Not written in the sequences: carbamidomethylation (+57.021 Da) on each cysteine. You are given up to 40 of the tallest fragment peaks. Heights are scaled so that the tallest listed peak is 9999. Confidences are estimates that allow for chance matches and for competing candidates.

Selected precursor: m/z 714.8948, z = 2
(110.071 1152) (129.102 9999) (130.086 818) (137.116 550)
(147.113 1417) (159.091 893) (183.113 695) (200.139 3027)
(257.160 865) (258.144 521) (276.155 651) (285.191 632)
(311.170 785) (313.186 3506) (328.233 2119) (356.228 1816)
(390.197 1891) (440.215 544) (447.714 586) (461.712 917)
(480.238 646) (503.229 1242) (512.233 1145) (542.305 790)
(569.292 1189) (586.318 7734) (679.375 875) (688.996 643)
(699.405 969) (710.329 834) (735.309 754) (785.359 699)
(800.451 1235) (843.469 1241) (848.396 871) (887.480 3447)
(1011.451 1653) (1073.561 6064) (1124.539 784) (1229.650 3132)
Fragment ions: 129.102 y1-H2O | 130.086 y1-NH3 | 147.113 y1 | 159.091 immonium W | 183.113 b2-NH3 | 200.139 b2 | 257.160 b3 | 258.144 y2-H2O | 276.155 y2 | 285.191 int. KGV | 311.170 int. PVN | 328.233 a4 | 356.228 b4 | 390.197 y3 | 440.215 int. PVNE | 542.305 b5 | 569.292 y5-NH3 | 586.318 y5 | 679.375 y12++ | 699.405 y6 | 800.451 y7 | 843.469 b8 | 887.480 y8 | 1073.561 y9 | 1229.650 y11
Peptide candidates:
* AKGVWSTLPVNEK (0.99)
Modified residues: none; Elemental formula: C65H105N17O19; Calculated monoisotopic mass: 1427.7773 Da; Mass error: -1.6 ppm; Matched intensity: 77%; Source protein: YTH domain-containing protein 1 (YTHDC1, Q96MU7); Location: 373-385

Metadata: Biological source: Homo sapiens. Cleavage enzyme: trypsin. Ion dissociation was performed by HCD.